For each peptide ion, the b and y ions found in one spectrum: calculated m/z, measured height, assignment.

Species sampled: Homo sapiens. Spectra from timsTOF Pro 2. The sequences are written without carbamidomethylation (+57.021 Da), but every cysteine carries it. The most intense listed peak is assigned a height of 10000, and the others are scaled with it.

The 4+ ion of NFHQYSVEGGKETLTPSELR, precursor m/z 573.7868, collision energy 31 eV
690.299 , 10000 "b5"
504.278 , 4492 "y4"
399.178 , 3835 "b3"
527.236 , 3562 "b4"
1247.580 , 3315 "b11"
708.870 , 3289 "y13 2+"
601.330 , 2876 "y5"
1045.552 , 2576 "y9"
1062.464 , 2576 "b9"
815.462 , 2411 "y7"
688.815 , 2329 "b12 2+"
644.349 , 2109 "y12 2+"
777.331 , 2109 "b6"
795.881 , 2109 "b14 2+"
876.400 , 1891 "b7"
702.378 , 1671 "y6"
1376.623 , 740 "b12"
739.339 , 274 "b13 2+"

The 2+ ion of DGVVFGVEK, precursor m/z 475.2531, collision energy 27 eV
579.314 , 10000 "y5"
678.382 , 9160 "y6"
575.282 , 4456 "b6"
518.261 , 3303 "b5"
272.124 , 2991 "b3"
432.245 , 2773 "y4"
777.451 , 1931 "y7"

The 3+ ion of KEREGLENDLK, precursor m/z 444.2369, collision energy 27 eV
537.283 , 10000 "y9 2+"
478.743 , 9346 "b8 2+"
601.804 , 8130 "y10 2+"
788.415 , 7070 "y7"
592.799 , 6816 "b10 2+"
536.257 , 6313 "b9 2+"
260.197 , 6265 "y2"
618.309 , 4395 "y5"
713.394 , 3484 "b6"
1071.506 , 1566 "b9"

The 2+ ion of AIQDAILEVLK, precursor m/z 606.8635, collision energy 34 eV
1141.683 , 10000 "y10"
313.187 , 7827 "b3"
714.476 , 7100 "y6"
601.392 , 6523 "y5"
785.513 , 6450 "y7"
612.335 , 5654 "b6"
900.540 , 4927 "y8"
1028.599 , 4856 "y9"

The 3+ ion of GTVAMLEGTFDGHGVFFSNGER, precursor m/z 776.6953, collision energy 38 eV
934.932 , 10000 "y17 2+"
1035.971 , 7427 "y19 2+"
878.390 , 6880 "y16 2+"
603.786 , 6836 "y11 2+"
575.275 , 5400 "y10 2+"
661.300 , 4304 "y12 2+"
955.463 , 3882 "y8"
1012.485 , 3796 "y9"
1000.452 , 3545 "y18 2+"
856.395 , 3037 "y7"
562.258 , 2869 "y5"
1085.505 , 2573 "y20 2+"
709.326 , 1984 "y6"
329.182 , 1772 "b4"

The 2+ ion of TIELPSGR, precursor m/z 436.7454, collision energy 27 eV
232.140 , 10000 "y2"
658.352 , 8105 "y6"
529.309 , 6206 "y5"
416.225 , 4380 "y4"
344.182 , 3931 "b3"
771.436 , 2725 "y7"

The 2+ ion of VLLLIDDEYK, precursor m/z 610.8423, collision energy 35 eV
782.357 , 10000 "y6"
895.441 , 9556 "y7"
326.244 , 7227 "b3"
554.246 , 5942 "y4"
669.273 , 5742 "y5"
439.328 , 5146 "b4"
1008.525 , 4604 "y8"
439.219 , 3318 "y3"
1121.609 , 2871 "y9"
213.160 , 2030 "b2"

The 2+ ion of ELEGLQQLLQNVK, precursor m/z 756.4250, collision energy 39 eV
1140.674 , 10000 "y10"
542.282 , 9697 "b5"
601.367 , 8242 "y5"
714.451 , 7739 "y6"
372.177 , 6182 "b3"
842.509 , 5879 "y7"
970.568 , 5728 "y8"
1266.669 , 3567 "b11"
670.341 , 3518 "b6"
488.283 , 2612 "y4"

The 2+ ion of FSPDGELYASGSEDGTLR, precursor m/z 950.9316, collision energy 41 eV
992.464 , 10000 "y10"
1155.528 , 6318 "y11"
504.209 , 5884 "b5"
746.336 , 4910 "b7"
446.272 , 4802 "y4"
777.374 , 4766 "y7"
921.427 , 4585 "y9"
909.399 , 4512 "b8"
633.251 , 4441 "b6"
447.187 , 3936 "b4"
690.342 , 3755 "y6"
561.299 , 3574 "y5"
1067.468 , 2925 "b10"
1268.612 , 2744 "y12"
980.436 , 2708 "b9"
1454.676 , 2166 "y14"
1397.654 , 2058 "y13"
834.395 , 1625 "y8"

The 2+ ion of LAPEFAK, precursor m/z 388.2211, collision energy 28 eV
591.314 , 10000 "y5"
662.351 , 5039 "y6"
494.261 , 4961 "y4"
365.218 , 4841 "y3"
218.150 , 3928 "y2"

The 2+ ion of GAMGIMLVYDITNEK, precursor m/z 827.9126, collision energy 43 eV
882.420 , 10000 "y7"
1395.719 , 4797 "y12"
719.357 , 4639 "y6"
674.336 , 4231 "b7"
491.246 , 3542 "y4"
773.405 , 3418 "b8"
981.489 , 3418 "y8"
1225.613 , 3418 "y10"
604.330 , 3354 "y5"
561.252 , 3071 "b6"
317.128 , 2852 "b4"
1094.573 , 2791 "y9"
430.212 , 2664 "b5"
1338.697 , 1943 "y11"
390.198 , 1129 "y3"

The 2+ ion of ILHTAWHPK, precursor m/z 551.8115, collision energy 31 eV
638.341 , 10000 "y5"
364.234 , 7632 "b3"
244.166 , 7524 "y2"
465.282 , 5527 "b4"
876.448 , 5420 "y7"
739.389 , 4053 "y6"
722.398 , 2896 "b6"
381.224 , 2473 "y3"
859.457 , 1685 "b7"